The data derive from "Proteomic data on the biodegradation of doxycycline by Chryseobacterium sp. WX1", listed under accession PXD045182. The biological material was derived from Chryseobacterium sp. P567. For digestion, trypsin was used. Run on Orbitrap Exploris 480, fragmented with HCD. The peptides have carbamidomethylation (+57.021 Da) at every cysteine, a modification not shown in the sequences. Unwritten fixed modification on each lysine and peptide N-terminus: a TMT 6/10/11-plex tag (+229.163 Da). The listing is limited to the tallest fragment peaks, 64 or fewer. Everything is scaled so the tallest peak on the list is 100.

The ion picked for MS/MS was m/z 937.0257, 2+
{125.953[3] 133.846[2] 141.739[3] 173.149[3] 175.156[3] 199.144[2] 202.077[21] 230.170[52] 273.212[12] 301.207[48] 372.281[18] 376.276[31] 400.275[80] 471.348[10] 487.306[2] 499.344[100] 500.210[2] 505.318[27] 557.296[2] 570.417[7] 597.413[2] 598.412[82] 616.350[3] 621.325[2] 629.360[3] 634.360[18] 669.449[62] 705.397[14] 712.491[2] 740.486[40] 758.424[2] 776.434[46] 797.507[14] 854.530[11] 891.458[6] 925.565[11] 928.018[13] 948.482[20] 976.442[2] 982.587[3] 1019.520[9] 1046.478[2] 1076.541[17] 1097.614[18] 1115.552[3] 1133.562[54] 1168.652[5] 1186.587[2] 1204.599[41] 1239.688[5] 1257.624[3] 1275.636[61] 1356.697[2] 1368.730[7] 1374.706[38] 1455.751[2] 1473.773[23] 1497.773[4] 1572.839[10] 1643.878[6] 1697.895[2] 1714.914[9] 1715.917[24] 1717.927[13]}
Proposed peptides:
1) AVVVAAGGAGDAAEEK (99%)
Formula: C75[13C]8H139N19[15N]2O27 | Bond coverage: 15 of 15 | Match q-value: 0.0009 | Protein match: Large ribosomal subunit protein bL12 (rplL, A0A411DIF4) | Position in protein: 38-53 | Order not fixed by the main ion series: none
Fragment matches:
m/z 499.344: b3
m/z 598.412: b4
m/z 400.275: b2
m/z 669.449: b5
m/z 1275.636: y12
m/z 1133.562: y10
m/z 230.170: tag ion
m/z 301.207: b1
m/z 776.434: y5
m/z 1204.599: y11
m/z 740.486: b6
m/z 1374.706: y13
m/z 376.276: y1
m/z 505.318: y2
m/z 1473.773: y14
m/z 948.482: y7
m/z 1097.614: b11
m/z 634.360: y3
m/z 372.281: a2
m/z 1076.541: y9
m/z 705.397: y4
m/z 797.507: b7
m/z 928.018: p-18^2+
m/z 273.212: a1
m/z 925.565: b9
m/z 854.530: b8
m/z 471.348: a3
m/z 1572.839: y15
m/z 1019.520: y8
m/z 570.417: a4
m/z 1368.730: b14
m/z 891.458: y6
m/z 1168.652: b12
m/z 1239.688: b13
m/z 1497.773: b15
m/z 982.587: b10
m/z 616.350: y3-18
m/z 1257.624: y12-18
m/z 1115.552: y10-18
m/z 712.491: a6
m/z 1186.587: y11-18
m/z 1356.697: y13-18
m/z 487.306: y2-18
m/z 199.144: internal VV
m/z 1455.751: y14-18
m/z 758.424: y5-18